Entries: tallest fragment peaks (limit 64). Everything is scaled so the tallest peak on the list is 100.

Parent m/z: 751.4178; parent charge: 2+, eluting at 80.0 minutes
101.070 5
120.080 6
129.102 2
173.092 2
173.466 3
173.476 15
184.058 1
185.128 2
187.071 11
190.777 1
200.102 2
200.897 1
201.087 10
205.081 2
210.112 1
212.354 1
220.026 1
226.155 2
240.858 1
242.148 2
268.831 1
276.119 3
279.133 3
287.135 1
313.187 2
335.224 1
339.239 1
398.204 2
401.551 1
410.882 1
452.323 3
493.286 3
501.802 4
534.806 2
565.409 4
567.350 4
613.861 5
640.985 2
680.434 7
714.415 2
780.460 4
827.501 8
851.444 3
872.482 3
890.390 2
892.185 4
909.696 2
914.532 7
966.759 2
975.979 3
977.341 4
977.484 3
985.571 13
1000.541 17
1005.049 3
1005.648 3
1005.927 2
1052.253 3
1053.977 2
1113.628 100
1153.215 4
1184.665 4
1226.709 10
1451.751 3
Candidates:
1) LPKLIDFSAQIAEG 99%
Formula: C69H112N16O21 | Precursor error: +1.5 ppm | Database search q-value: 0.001 | Observed mass: 1500.821 Da
Matched peaks:
101.070 5 imm(Q)
120.080 6 imm(F)
129.102 2 n/a
173.092 2 int AE-CO
173.466 3 n/a
173.476 15 n/a
184.058 1 n/a
185.128 2 int IA
187.071 11 y2-H2O
190.777 1 n/a
200.102 2 int AQ
200.897 1 n/a
201.087 10 int AE
205.081 2 y2
210.112 1 n/a
212.354 1 n/a
220.026 1 n/a
226.155 2 int PK
240.858 1 n/a
242.148 2 int QI
268.831 1 n/a
276.119 3 y3
279.133 3 n/a
287.135 1 int SAQ
313.187 2 int AQI
335.224 1 n/a
339.239 1 b3
398.204 2 n/a
401.551 1 n/a
410.882 1 n/a
452.323 3 b4
493.286 3 b9²⁺
501.802 4 n/a
534.806 2 n/a
565.409 4 b5
567.350 4 int PKLID
613.861 5 b11²⁺
640.985 2 n/a
680.434 7 b6
714.415 2 int PKLIDF
780.460 4 n/a
827.501 8 b7
851.444 3 n/a
872.482 3 n/a
890.390 2 n/a
892.185 4 n/a
909.696 2 n/a
914.532 7 b8
966.759 2 n/a
975.979 3 n/a
977.341 4 n/a
977.484 3 n/a
985.571 13 b9
1000.541 17 n/a
1005.049 3 n/a
1005.648 3 n/a
1005.927 2 n/a
1052.253 3 n/a
1053.977 2 n/a
1113.628 100 b10
1153.215 4 n/a
1184.665 4 n/a
1226.709 10 b11
1451.751 3 n/a

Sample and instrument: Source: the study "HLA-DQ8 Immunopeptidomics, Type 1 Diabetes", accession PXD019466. The sample comes from Homo sapiens. Prep note: protease digestion skipped. Recorded on Orbitrap Fusion.